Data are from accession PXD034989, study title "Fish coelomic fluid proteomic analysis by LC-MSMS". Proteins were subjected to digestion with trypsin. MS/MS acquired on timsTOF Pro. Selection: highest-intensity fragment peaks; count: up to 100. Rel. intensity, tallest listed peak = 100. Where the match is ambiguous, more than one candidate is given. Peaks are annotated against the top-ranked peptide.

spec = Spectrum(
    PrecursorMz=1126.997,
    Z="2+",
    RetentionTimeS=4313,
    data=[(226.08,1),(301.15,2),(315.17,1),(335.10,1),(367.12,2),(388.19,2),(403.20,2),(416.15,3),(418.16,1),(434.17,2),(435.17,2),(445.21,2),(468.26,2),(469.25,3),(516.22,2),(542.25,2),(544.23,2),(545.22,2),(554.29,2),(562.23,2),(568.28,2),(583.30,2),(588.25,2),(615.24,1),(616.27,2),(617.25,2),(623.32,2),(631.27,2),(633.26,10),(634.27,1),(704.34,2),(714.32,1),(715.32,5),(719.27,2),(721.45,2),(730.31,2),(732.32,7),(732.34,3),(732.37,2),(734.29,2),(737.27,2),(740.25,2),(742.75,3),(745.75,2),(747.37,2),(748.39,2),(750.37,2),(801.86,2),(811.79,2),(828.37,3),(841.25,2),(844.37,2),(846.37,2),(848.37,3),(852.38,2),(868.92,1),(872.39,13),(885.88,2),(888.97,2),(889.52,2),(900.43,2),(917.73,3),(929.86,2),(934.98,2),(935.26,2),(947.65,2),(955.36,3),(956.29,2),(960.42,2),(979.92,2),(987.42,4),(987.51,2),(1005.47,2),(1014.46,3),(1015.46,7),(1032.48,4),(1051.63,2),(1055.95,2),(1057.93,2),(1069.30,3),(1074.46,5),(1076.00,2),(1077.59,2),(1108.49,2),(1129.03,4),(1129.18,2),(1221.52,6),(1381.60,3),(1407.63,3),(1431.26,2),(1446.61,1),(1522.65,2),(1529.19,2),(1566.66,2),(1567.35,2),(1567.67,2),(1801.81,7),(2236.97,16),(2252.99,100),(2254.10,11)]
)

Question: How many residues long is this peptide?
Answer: 20 residues in total.

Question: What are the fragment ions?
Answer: 301.15 (int VNS); 315.17 (int SVQ); 335.10 (b3+); 416.15 (b4-H2O+); 434.17 (b4+); 544.23 (b5-H2O+); 562.23 (b5+); 633.26 (b6+); 704.34 (a7+); 714.32 (b7-H2O+); 732.34 (b7+); 801.86 (y14-H2O++); 828.37 (b8-H2O+); 846.37 (b8+); 872.39 (y7+); 987.42 (y8+); 1014.46 (b10-H2O+); 1015.46 (b10-NH3+); 1032.48 (b10+); 1074.46 (y9+); 1221.52 (y10+); 1381.60 (b13+); 1407.63 (y12+); 1801.81 (y16-H2O+); 2252.99 (p+)

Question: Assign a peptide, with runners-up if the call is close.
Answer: SC[+57.0215]SVQAVNSVFSDPC[+57.0215]FGTYK (prob. 99%)

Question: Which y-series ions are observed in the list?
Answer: y7, y8, y9, y10 and y12.